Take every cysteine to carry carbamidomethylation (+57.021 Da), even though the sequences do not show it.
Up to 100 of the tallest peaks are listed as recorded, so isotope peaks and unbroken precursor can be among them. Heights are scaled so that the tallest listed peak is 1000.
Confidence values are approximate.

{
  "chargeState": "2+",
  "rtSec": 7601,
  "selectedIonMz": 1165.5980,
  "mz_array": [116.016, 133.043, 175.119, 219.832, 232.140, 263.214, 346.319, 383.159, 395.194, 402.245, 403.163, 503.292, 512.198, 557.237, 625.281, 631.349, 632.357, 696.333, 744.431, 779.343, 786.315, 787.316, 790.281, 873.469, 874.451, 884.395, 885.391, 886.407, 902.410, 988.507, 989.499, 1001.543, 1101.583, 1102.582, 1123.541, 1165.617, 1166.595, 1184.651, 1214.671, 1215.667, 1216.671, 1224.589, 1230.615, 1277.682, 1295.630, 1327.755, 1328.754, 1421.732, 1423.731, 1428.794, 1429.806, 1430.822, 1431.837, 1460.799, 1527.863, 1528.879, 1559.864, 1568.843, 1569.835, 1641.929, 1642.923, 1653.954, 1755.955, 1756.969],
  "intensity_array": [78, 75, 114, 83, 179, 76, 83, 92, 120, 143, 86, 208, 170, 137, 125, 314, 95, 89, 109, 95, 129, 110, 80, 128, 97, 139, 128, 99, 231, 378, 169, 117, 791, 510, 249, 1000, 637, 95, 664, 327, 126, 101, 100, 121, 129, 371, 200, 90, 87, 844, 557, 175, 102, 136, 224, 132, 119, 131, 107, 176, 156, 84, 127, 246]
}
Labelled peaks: y(1) +R (175.119); y(2) +G (232.140); y(4) +GL (402.245); y(5) +T (503.292); y(6) +Q (631.349); y(7) +I (744.431); y(8) +E (873.469); y(9) +D (988.507); y(10) +L (1101.583); y(11) +I (1214.671); y(12) +L (1327.755); y(13) +T (1428.794); y(14) +V (1527.863); y(15) +N (1641.929); y(16) +N (1755.955); b(3) +ELC (403.163); b(8) (902.410); b(5)-18 (557.237); b(7)-17 (786.315); b(8)-18 (884.395); imm C(cam) (133.043); y(6) isotope (632.357); b(7)-17 isotope (787.316); b(8)-18 isotope (885.391); y(10) isotope (1102.582); y(11) isotope (1215.667); y(11) 2nd isotope (1216.671); y(12) isotope (1328.754); y(13) isotope (1429.806); y(13) 2nd isotope (1430.822); y(13) 3rd isotope (1431.837); y(14) isotope (1528.879); y(15) isotope (1642.923); y(16) isotope (1756.969)
Sequences that fit:
  ELCTANNVTLILDEIQTGLGR | very high
Elemental formula: C98H168N28O35S
Error: -5.7 ppm
Matched intensity: 64%
Backbone bonds with an ion: 16 of 20
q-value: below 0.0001
Observed mass: 2329.181 Da

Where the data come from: Proteolysis: trypsin. The measurements used Orbitrap Exploris 480 as the mass spectrometer and HCD for fragmentation.